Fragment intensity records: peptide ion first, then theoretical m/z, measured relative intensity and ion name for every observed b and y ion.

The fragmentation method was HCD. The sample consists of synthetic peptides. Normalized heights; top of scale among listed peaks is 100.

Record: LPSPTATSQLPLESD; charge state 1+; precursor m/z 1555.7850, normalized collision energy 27
496.277[2] <b5>
560.256[21] <y5>
567.314[5] <b6>
668.361[11] <b7>
673.340[11] <y6>
755.393[5] <b8>
883.452[39] <b9>
888.431[3] <y8>
989.479[3] <y9>
996.536[100] <b10>
1093.589[3] <b11>
1206.673[9] <b12>
1258.616[12] <y12>
1335.715[15] <b13>
1345.648[4] <y13>
1422.747[5] <b14>
1442.701[4] <y14>

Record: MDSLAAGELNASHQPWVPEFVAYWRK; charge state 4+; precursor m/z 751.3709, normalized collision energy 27
147.113[11] <y1>
247.075[34] <b2>
334.107[32] <b3>
411.735[5] <y6++>
447.191[8] <b4>
485.269[5] <y7++>
518.228[10] <b5>
589.265[4] <b6>
598.317[100] <y9++>
647.851[4] <y10++>
652.357[12] <y4>
723.394[28] <y5>
743.385[5] <y18+++>
789.417[12] <y12++>
805.406[36] <y20+++>
822.462[13] <y6>
829.085[34] <y21+++>
852.764[46] <y22+++>
853.446[46] <y13++>
890.459[13] <y23+++>
919.470[11] <y24+++>
921.976[6] <y14++>
957.812[8] <y25+++>
965.492[6] <y15++>
969.531[11] <y7>
1001.010[7] <y16++>
1058.032[5] <y17++>
1098.573[6] <y8>
1114.574[5] <y18++>
1195.626[71] <y9>
1207.606[8] <y20++>
1243.124[4] <y21++>
1278.643[3] <y22++>
1294.694[4] <y10>

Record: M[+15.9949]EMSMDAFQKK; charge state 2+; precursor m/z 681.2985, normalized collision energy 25
147.113[16] <y1>
275.208[18] <y2>
277.085[76] <b2>
403.266[8] <y3>
408.126[61] <b3>
495.158[16] <b4>
543.260[23] <y9++>
550.335[13] <y4>
621.372[40] <y5>
736.399[32] <y6>
741.225[22] <b6>
812.262[4] <b7>
867.439[28] <y7>
954.471[100] <y8>
959.331[4] <b8>
1085.512[76] <y9>
1087.389[3] <b9>
1214.554[9] <y10>

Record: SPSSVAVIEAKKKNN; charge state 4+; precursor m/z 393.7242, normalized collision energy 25
133.061[4] <y1>
185.092[5] <b2>
247.104[2] <y2>
272.124[2] <b3>
315.522[4] <y8+++>
316.198[2] <y5++>
348.545[5] <y9+++>
351.716[10] <y6++>
359.156[16] <b4>
372.224[4] <y10+++>
375.199[2] <y3>
416.238[26] <y7++>
458.225[17] <b5>
472.780[100] <y8++>
495.619[5] <y14+++>
503.294[4] <y4>
522.314[72] <y9++>
529.262[17] <b6>
557.833[46] <y10++>
607.367[4] <y11++>
628.330[3] <b7>
631.389[3] <y5>
650.883[2] <y12++>
702.426[8] <y6>
831.468[9] <y7>
944.552[2] <y8>

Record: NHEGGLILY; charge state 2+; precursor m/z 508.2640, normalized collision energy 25
182.081[42] <y1>
252.109[2] <b2>
295.165[34] <y2>
361.185[5] <b7++>
381.152[2] <b3>
417.727[4] <b8++>
495.195[2] <b5>
608.279[32] <b6>
721.363[100] <b7>
834.447[42] <b8>

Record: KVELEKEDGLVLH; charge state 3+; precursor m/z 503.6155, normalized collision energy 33
156.077[100] <y1>
228.171[3] <b2>
269.161[28] <y2>
357.213[4] <b3>
368.229[9] <y3>
428.742[2] <b7++>
455.753[5] <y8++>
470.297[3] <b4>
481.313[2] <y4>
486.256[4] <b8++>
520.275[2] <y9++>
538.335[7] <y5>
576.817[4] <y10++>
599.340[5] <b5>
641.338[7] <y11++>
653.362[7] <y6>
690.872[6] <y12++>
727.435[2] <b6>
782.404[5] <y7>
910.499[2] <y8>
1039.542[1] <y9>